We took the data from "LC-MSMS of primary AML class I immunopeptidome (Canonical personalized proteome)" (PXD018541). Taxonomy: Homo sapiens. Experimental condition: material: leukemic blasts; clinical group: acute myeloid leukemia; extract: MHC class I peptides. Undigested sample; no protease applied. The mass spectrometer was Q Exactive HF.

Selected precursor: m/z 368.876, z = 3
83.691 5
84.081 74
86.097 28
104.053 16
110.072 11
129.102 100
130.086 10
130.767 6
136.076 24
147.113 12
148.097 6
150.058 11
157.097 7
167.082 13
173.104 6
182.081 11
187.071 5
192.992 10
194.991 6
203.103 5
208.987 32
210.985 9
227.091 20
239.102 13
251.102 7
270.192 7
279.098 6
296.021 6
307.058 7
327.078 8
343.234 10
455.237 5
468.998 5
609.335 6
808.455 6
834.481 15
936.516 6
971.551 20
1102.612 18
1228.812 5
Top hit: GVNPKEHPVK
Confidence: 0.99
Modified residues: none
Matched intensity: 42%
Bond coverage: 5 of 9
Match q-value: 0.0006
Protein's organism: Homo sapiens
Measured neutral mass: 1103.606 Da
Peak assignments:
147.113: y1 +K
343.234: y3 +PV
609.335: y5 +EH
834.481: y7 +PK
157.097: b2 +GV
130.086: y1-NH3
129.102: a2
84.081: imm(K-NH3)
110.072: imm(H)